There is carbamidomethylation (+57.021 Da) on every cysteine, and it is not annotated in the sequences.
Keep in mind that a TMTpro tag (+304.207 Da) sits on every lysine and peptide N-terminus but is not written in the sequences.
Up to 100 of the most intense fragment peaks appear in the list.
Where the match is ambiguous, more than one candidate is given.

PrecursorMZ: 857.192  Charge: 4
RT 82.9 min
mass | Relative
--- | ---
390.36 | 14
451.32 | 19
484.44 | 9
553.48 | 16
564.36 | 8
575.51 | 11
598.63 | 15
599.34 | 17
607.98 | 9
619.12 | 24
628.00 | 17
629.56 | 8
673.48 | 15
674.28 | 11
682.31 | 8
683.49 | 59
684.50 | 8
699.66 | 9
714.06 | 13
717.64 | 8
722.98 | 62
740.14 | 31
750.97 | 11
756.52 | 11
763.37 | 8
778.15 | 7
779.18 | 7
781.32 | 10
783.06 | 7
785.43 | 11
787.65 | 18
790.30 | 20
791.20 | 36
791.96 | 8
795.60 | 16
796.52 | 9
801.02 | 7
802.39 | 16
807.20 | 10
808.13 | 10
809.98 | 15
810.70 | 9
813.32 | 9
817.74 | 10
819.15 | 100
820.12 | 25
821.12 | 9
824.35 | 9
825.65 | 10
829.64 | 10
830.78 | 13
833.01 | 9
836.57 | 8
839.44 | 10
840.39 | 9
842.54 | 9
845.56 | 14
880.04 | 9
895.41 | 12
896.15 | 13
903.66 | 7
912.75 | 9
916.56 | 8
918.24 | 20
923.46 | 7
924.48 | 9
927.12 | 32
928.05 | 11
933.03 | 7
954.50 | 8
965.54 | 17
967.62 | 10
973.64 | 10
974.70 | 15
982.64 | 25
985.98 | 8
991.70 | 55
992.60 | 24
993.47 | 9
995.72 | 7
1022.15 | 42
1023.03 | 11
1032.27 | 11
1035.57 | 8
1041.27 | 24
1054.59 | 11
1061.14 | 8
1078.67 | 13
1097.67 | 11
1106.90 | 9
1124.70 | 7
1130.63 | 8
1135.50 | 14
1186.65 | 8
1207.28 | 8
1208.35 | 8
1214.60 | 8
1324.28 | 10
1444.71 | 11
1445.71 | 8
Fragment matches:
390.36,y4^2
683.49,y9^2
740.14,y10^2
819.15,y12^2
927.12,y14^2
991.70,y15^2
1041.27,y16^2
1106.90,y17^2
682.31,b3
795.60,b4
967.62,b6
1054.59,b7
1214.60,b8
1444.71,b10
722.98,b10^2
895.41,b13^2
974.70,b15^2
1324.28,b21^2
1022.15,b16-H2O^2
575.51,y7^2 or y13^3
796.52,b4 iso1
1445.71,b10 iso1
Call: TYLLDGSCMVEESGTLESQLEATKR [secure, 99%]
Formula: C133[13C]14H243N33[15N]4O51S2; Share of listed intensity explained: 38%; Organism: Homo sapiens; Residues the ladder does not order: T1-L3, D5-G6, E12-S13, G14-T15, E17-E21, A22-R25

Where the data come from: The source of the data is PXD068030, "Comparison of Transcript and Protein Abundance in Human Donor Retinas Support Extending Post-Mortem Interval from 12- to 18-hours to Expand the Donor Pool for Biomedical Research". Taxonomy: Homo sapiens. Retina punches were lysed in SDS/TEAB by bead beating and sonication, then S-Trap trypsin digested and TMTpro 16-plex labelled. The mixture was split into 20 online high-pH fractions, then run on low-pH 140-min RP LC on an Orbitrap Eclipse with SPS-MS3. Conditions of this sample: material: retina (macular punch inferior to fovea); mixed in multiplex: post-mortem interval 12 h and 18 h, 7 donors; fraction: high pH fraction 27% acetonitrile. Digestion enzyme: trypsin. Precursors were fragmented using CID; instrument: Orbitrap Eclipse. Low-resolution MS/MS; allow 0.5 m/z on fragment masses.